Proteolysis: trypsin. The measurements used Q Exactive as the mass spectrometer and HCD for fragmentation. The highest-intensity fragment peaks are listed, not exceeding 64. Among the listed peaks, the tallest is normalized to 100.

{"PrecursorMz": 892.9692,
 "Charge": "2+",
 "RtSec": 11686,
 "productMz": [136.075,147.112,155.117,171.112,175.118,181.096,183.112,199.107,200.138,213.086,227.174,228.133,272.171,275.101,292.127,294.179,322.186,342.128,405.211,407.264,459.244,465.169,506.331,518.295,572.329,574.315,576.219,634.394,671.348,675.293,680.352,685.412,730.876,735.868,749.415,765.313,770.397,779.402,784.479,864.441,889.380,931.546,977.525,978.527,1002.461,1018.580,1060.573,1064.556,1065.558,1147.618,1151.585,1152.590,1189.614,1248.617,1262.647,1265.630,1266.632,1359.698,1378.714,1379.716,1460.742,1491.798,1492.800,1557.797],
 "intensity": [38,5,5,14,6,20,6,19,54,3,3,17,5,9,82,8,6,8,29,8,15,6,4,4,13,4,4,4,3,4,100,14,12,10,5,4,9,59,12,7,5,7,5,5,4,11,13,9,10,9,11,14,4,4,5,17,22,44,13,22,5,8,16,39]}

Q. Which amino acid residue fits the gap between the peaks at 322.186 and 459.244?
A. Difference 137.058, in line with histidine (H) (residue mass 137.059).

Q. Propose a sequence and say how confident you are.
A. NIPTPDESFVIIHFR, 99%

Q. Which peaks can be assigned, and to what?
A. 680.35: y(11) 2+; 779.40: y(13) 2+; 200.14: a(2); 1359.70: y(11); 1557.80: y(13); 181.10: internal-PT-H2O; 199.11: internal-PT; 228.13: b(2); 459.24: y(3); 171.11: internal-PT-CO; 685.41: y(5); 572.33: y(4); 730.88: y(12) 2+; 784.48: y(6); 1018.58: y(8); 770.40: y(13)-H2O 2+; 1147.62: y(9); 342.13: internal-PDE; 931.55: y(7); 322.19: y(2); 175.12: y(1); 1460.74: y(12); 1262.65: y(10); 574.32: y(9) 2+; 675.29: internal-PDESFV; 227.17: internal-II; 213.09: internal-PD; 671.35: y(11)-H2O 2+

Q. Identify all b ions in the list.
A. b2.

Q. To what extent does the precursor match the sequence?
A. Expected m/z 892.9701; deviation -1.0 ppm.